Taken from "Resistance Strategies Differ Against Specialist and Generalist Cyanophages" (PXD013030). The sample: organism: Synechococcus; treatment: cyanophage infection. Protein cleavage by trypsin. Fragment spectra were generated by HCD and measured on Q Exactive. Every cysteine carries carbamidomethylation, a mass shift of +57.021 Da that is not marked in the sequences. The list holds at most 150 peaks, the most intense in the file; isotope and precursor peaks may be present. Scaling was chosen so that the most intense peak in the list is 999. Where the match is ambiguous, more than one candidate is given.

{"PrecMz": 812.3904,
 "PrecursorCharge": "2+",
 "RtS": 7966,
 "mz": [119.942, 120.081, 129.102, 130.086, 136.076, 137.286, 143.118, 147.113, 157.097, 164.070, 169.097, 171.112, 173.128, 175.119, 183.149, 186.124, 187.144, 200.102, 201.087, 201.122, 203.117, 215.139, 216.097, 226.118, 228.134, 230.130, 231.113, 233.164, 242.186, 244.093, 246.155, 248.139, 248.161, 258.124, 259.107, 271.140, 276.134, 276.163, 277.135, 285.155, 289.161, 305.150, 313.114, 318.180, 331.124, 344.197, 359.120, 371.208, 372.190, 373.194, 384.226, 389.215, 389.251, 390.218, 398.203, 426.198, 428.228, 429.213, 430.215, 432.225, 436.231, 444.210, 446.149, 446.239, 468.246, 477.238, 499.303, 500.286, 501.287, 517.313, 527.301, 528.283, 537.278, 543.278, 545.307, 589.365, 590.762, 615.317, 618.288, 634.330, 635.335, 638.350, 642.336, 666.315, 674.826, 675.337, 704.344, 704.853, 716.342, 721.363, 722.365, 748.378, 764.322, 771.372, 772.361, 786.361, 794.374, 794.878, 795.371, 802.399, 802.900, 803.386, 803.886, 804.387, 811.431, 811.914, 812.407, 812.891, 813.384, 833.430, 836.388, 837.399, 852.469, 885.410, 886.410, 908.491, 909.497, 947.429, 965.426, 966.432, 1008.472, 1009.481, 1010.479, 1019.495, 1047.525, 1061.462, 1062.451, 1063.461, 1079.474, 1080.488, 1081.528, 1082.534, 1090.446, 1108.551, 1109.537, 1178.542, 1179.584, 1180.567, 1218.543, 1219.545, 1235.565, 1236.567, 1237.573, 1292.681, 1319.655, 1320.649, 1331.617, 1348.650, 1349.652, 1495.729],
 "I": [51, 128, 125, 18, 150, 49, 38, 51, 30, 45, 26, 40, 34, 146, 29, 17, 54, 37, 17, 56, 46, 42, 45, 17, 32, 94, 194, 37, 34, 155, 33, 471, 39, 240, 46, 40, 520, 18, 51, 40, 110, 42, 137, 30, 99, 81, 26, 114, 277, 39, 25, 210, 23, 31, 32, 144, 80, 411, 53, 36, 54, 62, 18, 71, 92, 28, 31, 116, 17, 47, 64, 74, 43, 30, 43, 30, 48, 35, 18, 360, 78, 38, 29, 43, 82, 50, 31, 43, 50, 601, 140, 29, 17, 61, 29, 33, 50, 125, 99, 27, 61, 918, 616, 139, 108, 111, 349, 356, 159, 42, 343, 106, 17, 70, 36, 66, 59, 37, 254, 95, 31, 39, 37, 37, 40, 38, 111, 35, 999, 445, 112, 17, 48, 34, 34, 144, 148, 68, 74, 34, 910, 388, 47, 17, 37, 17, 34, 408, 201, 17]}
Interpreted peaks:
175.119 → y(1) +R
289.161 → y(2) +N
436.231 → y(3) +F
537.278 → y(4) +T
634.330 → y(5) +P
721.363 → y(6) +S
836.388 → y(7) +D
965.426 → y(8) +E
1079.474 → y(9) +N
1178.542 → y(10) +V
1235.565 → y(11) +G
618.288 → y(11) 2+
1348.650 → y(12) +I
674.826 → y(12) 2+
1495.729 → y(13) +F
276.134 → b(2) +QF
389.215 → b(3) +I
446.239 → b(4) +G
545.307 → b(5) +V
947.429 → y(8)-H2O
1061.462 → y(9)-H2O
1062.451 → y(9)-NH3
1218.543 → y(11)-NH3
1331.617 → y(12)-NH3
666.315 → y(12)-NH3 2+
258.124 → b(2)-H2O
259.107 → b(2)-NH3
371.208 → b(3)-H2O
372.190 → b(3)-NH3
428.228 → b(4)-H2O
429.213 → b(4)-NH3
527.301 → b(5)-H2O
528.283 → b(5)-NH3
771.372 → b(7)-NH3
885.410 → b(8)-H2O
248.139 → a(2)
517.313 → a(5)
803.386 → precursor-H2O 2+
129.102 → internal GV-CO
143.118 → internal IG-CO
157.097 → internal GV
171.112 → internal IG
216.097 → internal NE-CO
244.093 → internal NE
271.140 → internal GVN
318.180 → internal FIG
359.120 → internal NED
384.226 → internal IGVN
446.149 → internal NEDS
120.081 → immonium F
277.135 → b(2) iso1
373.194 → b(3)-NH3 iso1
390.218 → b(3) iso1
430.215 → b(4)-NH3 iso1
635.335 → y(5) iso1
722.365 → y(6) iso1
803.886 → precursor-H2O 2+ iso1
804.387 → precursor-H2O 2+ iso2
837.399 → y(7) iso1
886.410 → b(8)-H2O iso1
966.432 → y(8) iso1
1063.461 → y(9)-NH3 iso1
1219.545 → y(11)-NH3 iso1
1236.567 → y(11) iso1
1237.573 → y(11) iso2
1349.652 → y(12) iso1
Peptide call: QFIGVNEDSPTFNR
Reliability: 99%
Other possibilities: none close
Modifications: none
Chemical formula: C71H106N20O24
Calculated monoisotopic mass: 1622.7689 Da
Share of listed intensity explained: 67%
Bond coverage: 13 of 13
Measured neutral mass: 1622.766 Da
Termini: one end was not made by the enzyme
Order not shown by the fragments: none